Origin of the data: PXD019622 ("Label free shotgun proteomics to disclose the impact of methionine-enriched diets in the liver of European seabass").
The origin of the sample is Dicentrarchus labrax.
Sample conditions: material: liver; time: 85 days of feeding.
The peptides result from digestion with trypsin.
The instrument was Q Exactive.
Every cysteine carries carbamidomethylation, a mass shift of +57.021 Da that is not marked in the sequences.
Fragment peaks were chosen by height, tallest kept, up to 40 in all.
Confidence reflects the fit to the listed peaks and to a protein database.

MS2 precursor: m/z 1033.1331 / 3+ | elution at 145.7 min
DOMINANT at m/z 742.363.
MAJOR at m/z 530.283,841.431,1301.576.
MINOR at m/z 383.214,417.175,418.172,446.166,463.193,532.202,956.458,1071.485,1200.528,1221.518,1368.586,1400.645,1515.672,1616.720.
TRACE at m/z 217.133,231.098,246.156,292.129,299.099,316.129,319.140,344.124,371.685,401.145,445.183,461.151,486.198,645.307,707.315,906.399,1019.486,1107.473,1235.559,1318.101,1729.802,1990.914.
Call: SGFGNPFGDDLGGFLTDVTEDDVPDFHAR - 99%
Calculated mass: 3096.3737 Da
Precursor error: +1.2 ppm
Explained intensity: 87%
Backbone bonds with an ion: 19 of 28
From protein: Fibrinogen C-terminal domain-containing protein (fga, A0A8C4DM08)
Precursor neutral mass: 3096.377 Da
Ions assigned:
- y2, 246.16
- y3, 383.21
- y4, 530.28
- y5, 645.31
- y6, 742.36
- y6^2+, 371.69
- y7, 841.43
- y8, 956.46
- y9, 1071.49
- y10, 1200.53
- y11, 1301.58
- y12, 1400.65
- y13, 1515.67
- y14, 1616.72
- y15, 1729.80
- y18, 1990.91
- y24^2+, 1318.10
- b3, 292.13
- b5, 463.19
- b7, 707.32
- b11, 1107.47
- b13, 1221.52
- b14, 1368.59
- b5-H2O, 445.18
- b5-NH3, 446.17
- internal-TE, 231.10
- internal-FGN, 319.14
- internal-PFGD, 417.18
- internal-TEDD, 461.15
- internal-PFGDD, 532.20